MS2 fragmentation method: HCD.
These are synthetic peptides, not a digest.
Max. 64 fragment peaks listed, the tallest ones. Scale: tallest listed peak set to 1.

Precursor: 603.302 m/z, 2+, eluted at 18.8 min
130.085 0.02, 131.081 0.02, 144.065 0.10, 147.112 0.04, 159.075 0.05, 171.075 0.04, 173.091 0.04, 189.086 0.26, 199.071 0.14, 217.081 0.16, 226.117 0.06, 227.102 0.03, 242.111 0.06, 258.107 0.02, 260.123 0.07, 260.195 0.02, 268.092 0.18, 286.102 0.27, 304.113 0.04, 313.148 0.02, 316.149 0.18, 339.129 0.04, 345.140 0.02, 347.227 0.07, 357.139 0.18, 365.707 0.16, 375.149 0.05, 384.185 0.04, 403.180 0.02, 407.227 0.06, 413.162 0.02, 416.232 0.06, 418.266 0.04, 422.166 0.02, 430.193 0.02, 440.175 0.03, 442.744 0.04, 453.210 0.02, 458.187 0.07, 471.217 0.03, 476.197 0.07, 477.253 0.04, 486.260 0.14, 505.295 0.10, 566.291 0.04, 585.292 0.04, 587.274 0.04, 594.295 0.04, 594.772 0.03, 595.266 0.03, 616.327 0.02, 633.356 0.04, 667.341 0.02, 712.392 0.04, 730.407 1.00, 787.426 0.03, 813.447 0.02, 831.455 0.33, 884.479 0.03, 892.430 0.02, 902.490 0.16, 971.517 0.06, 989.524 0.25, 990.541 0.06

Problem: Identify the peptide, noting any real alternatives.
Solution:
- DTSATPQSASIK (99%)

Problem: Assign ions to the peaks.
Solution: y(1) +K 147.112 | y(2) +I 260.195 | y(3) +S 347.227 | y(4) +A 418.266 | y(5) +S 505.295 | y(6) +Q 633.356 | y(7) +P 730.407 | y(7)^2 365.707 | y(8) +T 831.455 | y(8)^2 416.232 | y(9) +A 902.490 | y(10) +S 989.524 | b(2) +DT 217.081 | b(3) +S 304.113 | b(4) +A 375.149 | b(5) +T 476.197 | y(1)-17 130.085 | y(6)-17 616.327 | y(7)-18 712.392 | y(8)-18 813.447 | y(8)-18^2 407.227 | y(9)-18 884.479 | y(9)-18^2 442.744 | y(10)-18 971.517 | y(10)-18^2 486.260 | b(2)-18 199.071 | b(3)-18 286.102 | b(4)-18 357.139 | b(5)-18 458.187 | a(2) 189.086 | p-18^2 594.295 | int SA-28 131.081 | int SA 159.075 | int AT 173.091 | int PQ 226.117 | int TSA-18 242.111 | int TSA 260.123 | int PQS 313.148 | int PQSA 384.185 | int PQSAS 471.217

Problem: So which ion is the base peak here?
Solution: Peak m/z 730.407 -> y(7): the last 7 residues (PQSASIK), charge 1+.

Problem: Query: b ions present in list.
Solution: b2, b3, b4 and b5.